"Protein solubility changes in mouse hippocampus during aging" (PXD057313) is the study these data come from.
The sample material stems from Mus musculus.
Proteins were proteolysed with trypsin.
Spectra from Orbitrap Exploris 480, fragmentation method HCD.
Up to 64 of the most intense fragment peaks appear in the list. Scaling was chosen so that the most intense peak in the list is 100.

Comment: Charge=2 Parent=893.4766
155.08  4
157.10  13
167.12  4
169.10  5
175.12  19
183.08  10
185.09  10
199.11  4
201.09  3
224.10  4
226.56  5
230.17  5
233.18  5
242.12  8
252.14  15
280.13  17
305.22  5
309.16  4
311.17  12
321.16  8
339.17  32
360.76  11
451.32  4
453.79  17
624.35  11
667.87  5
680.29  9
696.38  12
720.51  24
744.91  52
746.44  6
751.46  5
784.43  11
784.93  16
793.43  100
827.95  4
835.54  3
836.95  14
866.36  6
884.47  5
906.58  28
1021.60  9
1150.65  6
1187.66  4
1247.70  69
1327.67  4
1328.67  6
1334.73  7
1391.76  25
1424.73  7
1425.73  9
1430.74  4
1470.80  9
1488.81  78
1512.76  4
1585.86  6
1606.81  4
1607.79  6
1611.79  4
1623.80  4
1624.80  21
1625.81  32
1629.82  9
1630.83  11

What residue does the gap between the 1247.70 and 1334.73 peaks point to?
A difference of 87.03 is observed; it matches serine (S), residue mass 87.03.

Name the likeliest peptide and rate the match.
* (+42.01)-ASPPGSPEDADK(+304.21)LR (0.99)

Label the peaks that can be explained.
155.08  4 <internal-PG>
157.10  13 <internal-SP-CO>
167.12  4 <n/a>
169.10  5 <n/a>
175.12  19 <y1>
183.08  10 <b2-H2O>
185.09  10 <internal-SP>
199.11  4 <n/a>
201.09  3 <b2>
224.10  4 <internal-PGS-H2O>
226.56  5 <n/a>
230.17  5 <n/a>
233.18  5 <n/a>
242.12  8 <internal-PGS>
252.14  15 <internal-PPG>
280.13  17 <b3-H2O>
305.22  5 <intact tag>
309.16  4 <n/a>
311.17  12 <n/a>
321.16  8 <n/a>
339.17  32 <internal-SPPG>
360.76  11 <n/a>
451.32  4 <n/a>
453.79  17 <n/a>
624.35  11 <y8(2+)>
667.87  5 <y9(2+)>
680.29  9 <n/a>
696.38  12 <y10(2+)>
720.51  24 <y3>
744.91  52 <y11(2+)>
746.44  6 <n/a>
751.46  5 <n/a>
784.43  11 <y12-H2O(2+)>
784.93  16 <y12-NH3(2+)>
793.43  100 <y12(2+)>
827.95  4 <y13-H2O(2+)>
835.54  3 <y4>
836.95  14 <y13(2+)>
866.36  6 <n/a>
884.47  5 <p-H2O(2+)>
906.58  28 <y5>
1021.60  9 <y6>
1150.65  6 <y7>
1187.66  4 <n/a>
1247.70  69 <y8>
1327.67  4 <n/a>
1328.67  6 <n/a>
1334.73  7 <y9>
1391.76  25 <y10>
1424.73  7 <n/a>
1425.73  9 <n/a>
1430.74  4 <n/a>
1470.80  9 <y11-H2O>
1488.81  78 <y11>
1512.76  4 <n/a>
1585.86  6 <y12>
1606.81  4 <n/a>
1607.79  6 <n/a>
1611.79  4 <n/a>
1623.80  4 <n/a>
1624.80  21 <n/a>
1625.81  32 <n/a>
1629.82  9 <n/a>
1630.83  11 <n/a>

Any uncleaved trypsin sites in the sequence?
It contains 1, located after K12.

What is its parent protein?
RNA binding protein fox-1 homolog 1 (Rbfox1, A0AAQ4VMW2), residues 2 to 15.

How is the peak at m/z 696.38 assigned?
You are looking at y10(2+) at m/z 696.38, which corresponds to the last 10 residues (GSPEDADKLR), charge 2+.

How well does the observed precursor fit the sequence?
The computed m/z is 893.4687; the error is therefore +8.8 ppm.